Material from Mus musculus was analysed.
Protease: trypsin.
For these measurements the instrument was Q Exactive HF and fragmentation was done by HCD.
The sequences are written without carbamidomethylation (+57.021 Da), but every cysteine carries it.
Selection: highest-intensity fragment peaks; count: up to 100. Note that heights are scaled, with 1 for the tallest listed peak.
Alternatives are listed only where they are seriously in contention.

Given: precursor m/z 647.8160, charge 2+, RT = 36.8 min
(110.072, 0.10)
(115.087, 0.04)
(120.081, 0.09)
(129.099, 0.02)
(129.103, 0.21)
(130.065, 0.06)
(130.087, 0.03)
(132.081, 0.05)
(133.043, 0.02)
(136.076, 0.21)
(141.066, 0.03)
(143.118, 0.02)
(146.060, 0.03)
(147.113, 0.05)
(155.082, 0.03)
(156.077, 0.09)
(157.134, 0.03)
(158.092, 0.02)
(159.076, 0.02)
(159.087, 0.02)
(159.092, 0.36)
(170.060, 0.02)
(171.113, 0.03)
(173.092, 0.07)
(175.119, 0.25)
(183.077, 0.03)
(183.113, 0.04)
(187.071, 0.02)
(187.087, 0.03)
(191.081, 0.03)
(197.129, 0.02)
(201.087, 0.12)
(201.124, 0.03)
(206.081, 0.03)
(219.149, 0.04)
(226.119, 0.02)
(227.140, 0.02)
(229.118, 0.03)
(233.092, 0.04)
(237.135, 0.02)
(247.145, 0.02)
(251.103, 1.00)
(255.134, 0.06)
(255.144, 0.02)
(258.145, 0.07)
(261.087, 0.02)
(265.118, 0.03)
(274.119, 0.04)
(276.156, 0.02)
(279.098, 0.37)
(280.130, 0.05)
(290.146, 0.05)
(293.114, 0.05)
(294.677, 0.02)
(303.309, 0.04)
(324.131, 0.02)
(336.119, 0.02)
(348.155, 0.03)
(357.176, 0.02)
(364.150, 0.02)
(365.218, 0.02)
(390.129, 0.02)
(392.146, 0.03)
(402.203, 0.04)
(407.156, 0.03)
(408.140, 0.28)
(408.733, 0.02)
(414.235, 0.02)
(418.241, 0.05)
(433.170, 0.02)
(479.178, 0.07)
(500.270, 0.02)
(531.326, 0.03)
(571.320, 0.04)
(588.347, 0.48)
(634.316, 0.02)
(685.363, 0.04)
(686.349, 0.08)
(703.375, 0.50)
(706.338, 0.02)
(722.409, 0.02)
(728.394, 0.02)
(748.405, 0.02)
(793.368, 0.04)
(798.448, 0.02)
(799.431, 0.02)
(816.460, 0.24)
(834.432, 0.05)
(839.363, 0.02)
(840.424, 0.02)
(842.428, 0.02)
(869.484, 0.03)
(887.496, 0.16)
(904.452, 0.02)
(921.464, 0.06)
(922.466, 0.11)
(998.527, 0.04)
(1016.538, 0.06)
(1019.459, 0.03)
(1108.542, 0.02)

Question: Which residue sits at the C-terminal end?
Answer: The residue is arginine (R).

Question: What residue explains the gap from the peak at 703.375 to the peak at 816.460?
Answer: The residue mass of leucine or isoleucine (L/I) is 113.084, which matches the gap of 113.085.

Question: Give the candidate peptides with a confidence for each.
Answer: DYEALN(+0.98)GLKDR
How sure: 99%

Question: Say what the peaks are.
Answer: Imm-Y at 136.076, GL-CO internal at 143.118, y(1)-NH3 at 158.092, GL internal at 171.113, EA-CO internal at 173.092, y(1) at 175.119, EA-H2O internal at 183.077, EA internal at 201.087, LN(+0.98)-CO internal at 201.124, LN(+0.98) internal at 229.118, a(2) at 251.103, b(2)-H2O at 261.087, YE-CO internal at 265.118, b(2) at 279.098, y(2) at 290.146, YE internal at 293.114, y(5)++ at 294.677, ALN(+0.98)G internal at 357.176, YEA internal at 364.150, b(3)-H2O at 390.129, b(3) at 408.140, y(7)++ at 408.733, N(+0.98)GLK internal at 414.235, y(3) at 418.241, b(4) at 479.178, y(4) at 531.326, y(5)-NH3 at 571.320, y(5) at 588.347, y(6)-H2O at 685.363, y(6)-NH3 at 686.349, y(6) at 703.375, y(7)-H2O at 798.448, y(7)-NH3 at 799.431, y(7) at 816.460, y(8)-H2O at 869.484, y(8) at 887.496, y(9)-H2O at 998.527, y(9) at 1016.538

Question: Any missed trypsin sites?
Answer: 1, after K9.

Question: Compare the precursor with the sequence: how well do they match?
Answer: Expected m/z 647.8173; deviation -2.0 ppm.